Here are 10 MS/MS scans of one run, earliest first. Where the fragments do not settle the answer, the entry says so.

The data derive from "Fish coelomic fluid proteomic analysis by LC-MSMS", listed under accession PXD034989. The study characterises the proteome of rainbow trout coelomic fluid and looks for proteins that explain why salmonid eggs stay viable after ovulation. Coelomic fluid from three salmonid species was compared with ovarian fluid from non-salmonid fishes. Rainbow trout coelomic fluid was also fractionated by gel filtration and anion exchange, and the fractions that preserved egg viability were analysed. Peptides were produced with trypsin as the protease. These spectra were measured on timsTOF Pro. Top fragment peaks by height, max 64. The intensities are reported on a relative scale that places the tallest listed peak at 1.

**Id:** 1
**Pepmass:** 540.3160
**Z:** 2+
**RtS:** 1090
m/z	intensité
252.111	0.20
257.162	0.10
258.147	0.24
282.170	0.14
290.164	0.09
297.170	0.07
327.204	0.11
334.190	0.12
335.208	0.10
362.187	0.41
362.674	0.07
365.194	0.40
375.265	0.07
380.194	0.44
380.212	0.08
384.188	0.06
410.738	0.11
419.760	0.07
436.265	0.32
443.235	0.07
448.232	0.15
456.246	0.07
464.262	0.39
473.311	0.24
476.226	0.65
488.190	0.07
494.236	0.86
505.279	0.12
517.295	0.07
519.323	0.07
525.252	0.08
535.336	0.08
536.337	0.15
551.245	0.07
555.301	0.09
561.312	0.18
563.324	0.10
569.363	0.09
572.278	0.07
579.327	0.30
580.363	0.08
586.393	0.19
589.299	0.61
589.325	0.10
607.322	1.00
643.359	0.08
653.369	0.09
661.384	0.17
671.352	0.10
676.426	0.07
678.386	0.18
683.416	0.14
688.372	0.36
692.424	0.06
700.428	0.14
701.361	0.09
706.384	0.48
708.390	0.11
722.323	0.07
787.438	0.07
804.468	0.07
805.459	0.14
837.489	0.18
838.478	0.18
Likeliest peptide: ELHNLVVQK (confidence 99%)
Precursor mass error: +3.7 ppm
Share of listed intensity explained: 55%
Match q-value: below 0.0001
Measured neutral mass: 1078.617 Da
Annotation:
252.111	HN internal
257.162	y(2)-H2O
258.147	y(2)-NH3
327.204	NLV internal
365.194	LHN internal
380.194	b(3)
410.738	y(7)-NH3++
464.262	HNLV internal
473.311	y(4)
476.226	b(4)-H2O
494.236	b(4)
569.363	y(5)-NH3
579.327	a(5)
586.393	y(5)
607.322	b(5)
683.416	y(6)-NH3
688.372	b(6)-H2O
706.384	b(6)
805.459	b(7)
837.489	y(7)

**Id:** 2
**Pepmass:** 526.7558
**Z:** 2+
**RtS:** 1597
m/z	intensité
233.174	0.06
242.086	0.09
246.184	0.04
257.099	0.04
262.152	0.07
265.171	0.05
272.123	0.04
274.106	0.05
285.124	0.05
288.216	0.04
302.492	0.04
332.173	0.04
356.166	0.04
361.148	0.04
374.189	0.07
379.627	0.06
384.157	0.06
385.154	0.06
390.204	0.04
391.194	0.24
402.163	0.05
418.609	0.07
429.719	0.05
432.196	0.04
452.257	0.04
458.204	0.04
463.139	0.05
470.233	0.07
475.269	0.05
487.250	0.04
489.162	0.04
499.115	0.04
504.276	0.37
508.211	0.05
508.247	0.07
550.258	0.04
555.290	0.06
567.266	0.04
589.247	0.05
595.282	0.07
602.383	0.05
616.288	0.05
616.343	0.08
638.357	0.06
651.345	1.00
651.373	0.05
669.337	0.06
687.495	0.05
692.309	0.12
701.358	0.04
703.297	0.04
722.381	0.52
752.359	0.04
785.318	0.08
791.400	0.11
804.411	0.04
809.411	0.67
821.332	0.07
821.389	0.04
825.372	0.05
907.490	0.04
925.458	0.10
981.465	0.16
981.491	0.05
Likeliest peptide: AGDSAFLESR (confidence 99%)
Precursor mass error: +3.4 ppm
Share of listed intensity explained: 54%
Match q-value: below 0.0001
Measured neutral mass: 1051.497 Da
Annotation:
262.152	y(2)
384.157	b(5)-H2O
390.204	FLE internal
391.194	y(3)
402.163	b(5)
487.250	y(4)-NH3
504.276	y(4)
651.345	y(5)
722.381	y(6)
791.400	y(7)-H2O
809.411	y(7)
981.465	y(9)

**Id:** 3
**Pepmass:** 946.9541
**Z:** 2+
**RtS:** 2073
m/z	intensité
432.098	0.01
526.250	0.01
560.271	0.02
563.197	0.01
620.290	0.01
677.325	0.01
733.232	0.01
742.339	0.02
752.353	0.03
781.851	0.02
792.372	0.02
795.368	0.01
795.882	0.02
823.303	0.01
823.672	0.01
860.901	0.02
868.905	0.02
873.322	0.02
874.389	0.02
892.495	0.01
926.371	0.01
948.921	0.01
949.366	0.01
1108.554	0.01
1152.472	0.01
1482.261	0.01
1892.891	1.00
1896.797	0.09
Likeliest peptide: GVFSPC[Carbamidomethyl]HSEIRPDTYK (confidence 90%)
Precursor mass error: +2.6 ppm
Share of listed intensity explained: 74%
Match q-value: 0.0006
Measured neutral mass: 1891.894 Da
Annotation:
526.250	y(4)
792.372	b(14)++
795.368	y(13)++
868.905	y(14)++
892.495	y(7)
1108.554	y(9)
1892.891	precursor

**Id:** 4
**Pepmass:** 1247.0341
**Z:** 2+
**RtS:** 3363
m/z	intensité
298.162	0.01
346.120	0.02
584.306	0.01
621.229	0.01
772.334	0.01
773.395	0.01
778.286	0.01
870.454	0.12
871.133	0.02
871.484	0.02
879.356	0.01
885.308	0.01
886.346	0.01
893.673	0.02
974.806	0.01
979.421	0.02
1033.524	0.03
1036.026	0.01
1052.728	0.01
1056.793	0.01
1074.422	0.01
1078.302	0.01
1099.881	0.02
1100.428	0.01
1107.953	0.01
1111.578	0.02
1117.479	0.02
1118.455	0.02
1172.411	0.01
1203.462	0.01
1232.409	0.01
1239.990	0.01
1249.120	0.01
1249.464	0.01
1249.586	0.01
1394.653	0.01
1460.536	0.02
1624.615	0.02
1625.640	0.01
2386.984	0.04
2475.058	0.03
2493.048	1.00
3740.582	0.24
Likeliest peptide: VYC[Carbamidomethyl]NM[Oxidation]ETGETC[Carbamidomethyl]VYPTEADIPK (confidence 60%)
Measured neutral mass: 2492.054 Da
Annotation:
773.395	y(7)
870.454	y(8)
1033.524	y(9)
1460.536	b(12)
2493.048	precursor

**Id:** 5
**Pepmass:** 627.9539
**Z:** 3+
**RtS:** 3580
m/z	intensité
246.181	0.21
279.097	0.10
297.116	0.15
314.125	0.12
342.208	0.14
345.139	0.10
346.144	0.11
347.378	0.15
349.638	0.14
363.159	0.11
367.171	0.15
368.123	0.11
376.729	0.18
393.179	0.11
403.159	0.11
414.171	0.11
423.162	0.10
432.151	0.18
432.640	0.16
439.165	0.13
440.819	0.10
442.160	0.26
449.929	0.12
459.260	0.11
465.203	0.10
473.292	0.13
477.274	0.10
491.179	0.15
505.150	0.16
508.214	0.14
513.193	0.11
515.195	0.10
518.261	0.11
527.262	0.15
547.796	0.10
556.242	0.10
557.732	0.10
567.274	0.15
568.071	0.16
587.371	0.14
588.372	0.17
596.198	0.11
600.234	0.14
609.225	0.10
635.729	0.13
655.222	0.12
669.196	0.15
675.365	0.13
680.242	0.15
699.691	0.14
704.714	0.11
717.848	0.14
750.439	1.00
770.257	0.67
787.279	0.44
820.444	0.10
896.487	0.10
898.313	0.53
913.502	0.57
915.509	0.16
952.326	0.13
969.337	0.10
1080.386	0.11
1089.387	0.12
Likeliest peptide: GEHDDTDQAYYDLIVK (confidence 99%)
Precursor mass error: -1.6 ppm
Share of listed intensity explained: 39%
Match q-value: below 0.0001
Measured neutral mass: 1880.840 Da
Annotation:
246.181	y(2)
345.139	TDQ internal
439.165	b(4)
442.160	YYD internal
513.193	AYYD internal
547.796	y(9)-H2O++
587.371	y(5)
655.222	b(6)
750.439	y(6)
770.257	b(7)
896.487	y(7)-NH3
898.313	b(8)
913.502	y(7)
952.326	b(9)-NH3
969.337	b(9)

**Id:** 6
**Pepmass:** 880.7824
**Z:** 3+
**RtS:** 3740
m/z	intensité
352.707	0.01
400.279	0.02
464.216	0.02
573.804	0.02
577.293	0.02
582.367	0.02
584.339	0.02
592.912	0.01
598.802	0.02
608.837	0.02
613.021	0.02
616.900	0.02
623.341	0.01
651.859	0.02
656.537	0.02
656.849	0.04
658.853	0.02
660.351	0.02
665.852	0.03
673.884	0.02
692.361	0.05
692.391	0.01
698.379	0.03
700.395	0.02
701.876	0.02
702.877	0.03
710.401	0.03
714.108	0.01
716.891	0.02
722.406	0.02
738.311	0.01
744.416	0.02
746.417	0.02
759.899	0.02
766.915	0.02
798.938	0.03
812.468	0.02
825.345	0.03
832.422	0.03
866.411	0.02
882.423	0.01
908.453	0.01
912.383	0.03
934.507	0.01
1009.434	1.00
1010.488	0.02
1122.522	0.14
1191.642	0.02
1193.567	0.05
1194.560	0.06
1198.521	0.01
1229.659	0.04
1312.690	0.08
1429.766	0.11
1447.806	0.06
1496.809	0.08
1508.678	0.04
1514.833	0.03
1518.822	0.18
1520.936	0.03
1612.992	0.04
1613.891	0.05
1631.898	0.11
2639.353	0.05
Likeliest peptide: LSKPASLNSYVSTVALPSSC[Carbamidomethyl]ASSGTR (confidence 90%)
Precursor mass error: +1.1 ppm
Share of listed intensity explained: 63%
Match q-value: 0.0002
Measured neutral mass: 2639.325 Da
Annotation:
464.216	NSYV internal
584.339	b(6)
665.852	b(13)-H2O++
738.311	y(7)
759.899	b(15)++
825.345	y(8)
912.383	y(9)
1009.434	y(10)
1122.522	y(11)
1193.567	y(12)
1194.560	y(12) 13C
1229.659	b(12)-H2O
1429.766	b(14)-H2O
1447.806	b(14)
1518.822	b(15)
1613.891	b(16)-H2O
1631.898	b(16)

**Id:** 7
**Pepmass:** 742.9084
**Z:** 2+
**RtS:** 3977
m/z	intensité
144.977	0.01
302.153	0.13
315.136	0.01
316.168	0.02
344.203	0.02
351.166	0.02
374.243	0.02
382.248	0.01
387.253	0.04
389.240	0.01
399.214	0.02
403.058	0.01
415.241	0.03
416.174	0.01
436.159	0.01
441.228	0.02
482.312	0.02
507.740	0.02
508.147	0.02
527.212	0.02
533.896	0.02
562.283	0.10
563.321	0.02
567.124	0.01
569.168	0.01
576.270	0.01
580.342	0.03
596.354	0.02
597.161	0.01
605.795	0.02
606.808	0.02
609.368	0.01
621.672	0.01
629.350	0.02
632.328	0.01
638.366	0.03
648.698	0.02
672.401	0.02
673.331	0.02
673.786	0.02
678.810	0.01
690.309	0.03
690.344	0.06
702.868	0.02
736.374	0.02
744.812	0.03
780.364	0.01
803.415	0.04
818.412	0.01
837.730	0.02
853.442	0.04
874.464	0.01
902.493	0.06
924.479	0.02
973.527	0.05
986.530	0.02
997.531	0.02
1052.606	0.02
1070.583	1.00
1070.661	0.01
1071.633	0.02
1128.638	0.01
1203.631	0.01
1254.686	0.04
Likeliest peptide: MVAIPAVIQAGSEAK (confidence 99%)
Precursor mass error: -3.1 ppm
Share of listed intensity explained: 61%
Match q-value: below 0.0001
Measured neutral mass: 1483.802 Da
Annotation:
302.153	b(3)
415.241	b(4)
562.283	y(6)
580.342	PAVIQA internal
690.344	y(7)
803.415	y(8)
902.493	y(9)
973.527	y(10)
1070.583	y(11)
1254.686	y(13)

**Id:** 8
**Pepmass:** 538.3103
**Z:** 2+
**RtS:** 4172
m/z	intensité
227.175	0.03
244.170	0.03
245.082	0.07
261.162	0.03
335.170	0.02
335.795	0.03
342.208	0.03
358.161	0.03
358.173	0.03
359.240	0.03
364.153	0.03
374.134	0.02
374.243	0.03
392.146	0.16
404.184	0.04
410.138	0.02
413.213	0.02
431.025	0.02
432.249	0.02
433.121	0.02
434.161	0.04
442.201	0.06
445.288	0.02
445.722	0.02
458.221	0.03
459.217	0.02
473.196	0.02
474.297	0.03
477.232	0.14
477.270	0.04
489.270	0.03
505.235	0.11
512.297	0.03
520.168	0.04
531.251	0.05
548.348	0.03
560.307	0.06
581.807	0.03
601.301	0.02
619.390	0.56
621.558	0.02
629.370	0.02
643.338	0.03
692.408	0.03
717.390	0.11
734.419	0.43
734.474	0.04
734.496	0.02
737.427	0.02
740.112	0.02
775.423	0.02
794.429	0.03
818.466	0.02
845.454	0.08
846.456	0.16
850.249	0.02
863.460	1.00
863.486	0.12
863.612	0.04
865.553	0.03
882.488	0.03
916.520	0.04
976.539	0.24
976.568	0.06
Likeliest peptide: VIEDFLLAR (confidence 99%)
Precursor mass error: -1.2 ppm
Share of listed intensity explained: 59%
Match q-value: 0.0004
Measured neutral mass: 1074.606 Da
Annotation:
227.175	LL internal
261.162	FL internal
342.208	b(3)
358.161	IED internal
359.240	y(3)
374.134	EDF-H2O internal
374.243	FLL internal
392.146	EDF internal
489.270	DFLL internal
619.390	y(5)
717.390	b(6)
734.419	y(6)
845.454	y(7)-H2O
863.460	y(7)
976.539	y(8)

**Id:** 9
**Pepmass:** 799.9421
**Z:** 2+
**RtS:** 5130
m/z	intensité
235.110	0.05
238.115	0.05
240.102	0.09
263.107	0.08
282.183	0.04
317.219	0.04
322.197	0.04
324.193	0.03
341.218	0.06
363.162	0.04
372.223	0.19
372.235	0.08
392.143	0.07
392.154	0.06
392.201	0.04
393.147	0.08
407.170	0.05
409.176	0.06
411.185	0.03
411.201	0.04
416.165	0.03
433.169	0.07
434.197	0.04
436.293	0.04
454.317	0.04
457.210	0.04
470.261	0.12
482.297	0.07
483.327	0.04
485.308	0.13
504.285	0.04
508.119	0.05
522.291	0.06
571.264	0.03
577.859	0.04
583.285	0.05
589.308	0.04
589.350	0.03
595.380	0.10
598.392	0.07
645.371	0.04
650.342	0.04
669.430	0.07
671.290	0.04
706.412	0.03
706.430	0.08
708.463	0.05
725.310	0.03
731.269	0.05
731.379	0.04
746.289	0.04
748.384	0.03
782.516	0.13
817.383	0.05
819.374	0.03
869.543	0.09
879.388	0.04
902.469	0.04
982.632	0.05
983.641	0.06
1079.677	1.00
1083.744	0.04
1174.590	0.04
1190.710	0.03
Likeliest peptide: DFEQPLSLALLPQK (confidence 99%)
Precursor mass error: -1.2 ppm
Share of listed intensity explained: 50%
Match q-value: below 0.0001
Measured neutral mass: 1597.870 Da
Annotation:
235.110	a(2)
263.107	b(2)
372.223	y(3)
392.143	b(3)
482.297	PLSLA internal
485.308	y(4)
595.380	y(11)-H2O++
598.392	y(5)
669.430	y(6)
782.516	y(7)
817.383	b(7)
869.543	y(8)
982.632	y(9)
983.641	y(9) 13C
1079.677	y(10)
1190.710	y(11)-NH3

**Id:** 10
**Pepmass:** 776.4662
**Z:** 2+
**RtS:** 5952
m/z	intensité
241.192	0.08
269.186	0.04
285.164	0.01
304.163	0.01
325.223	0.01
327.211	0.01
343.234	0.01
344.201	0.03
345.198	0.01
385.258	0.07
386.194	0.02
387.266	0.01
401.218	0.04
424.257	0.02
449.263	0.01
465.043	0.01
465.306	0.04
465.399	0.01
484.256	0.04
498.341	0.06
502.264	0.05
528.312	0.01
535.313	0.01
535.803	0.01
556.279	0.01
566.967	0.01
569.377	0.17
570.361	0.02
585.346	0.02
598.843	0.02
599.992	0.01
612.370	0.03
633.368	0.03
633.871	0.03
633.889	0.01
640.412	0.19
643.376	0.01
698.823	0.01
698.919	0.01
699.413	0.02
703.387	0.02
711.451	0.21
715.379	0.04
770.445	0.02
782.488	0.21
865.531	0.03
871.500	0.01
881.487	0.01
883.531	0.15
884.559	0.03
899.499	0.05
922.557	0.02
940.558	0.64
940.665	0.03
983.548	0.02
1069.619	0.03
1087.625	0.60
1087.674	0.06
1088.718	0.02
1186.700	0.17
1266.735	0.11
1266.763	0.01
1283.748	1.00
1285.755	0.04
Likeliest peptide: ERLKIGEEVIPLR (confidence 90%)
Precursor mass error: +2.2 ppm
Share of listed intensity explained: 7%
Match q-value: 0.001
Measured neutral mass: 1550.918 Da
Annotation:
385.258	y(3)
498.341	y(4)
633.889	y(11)++
640.412	b(5)
1266.763	y(11)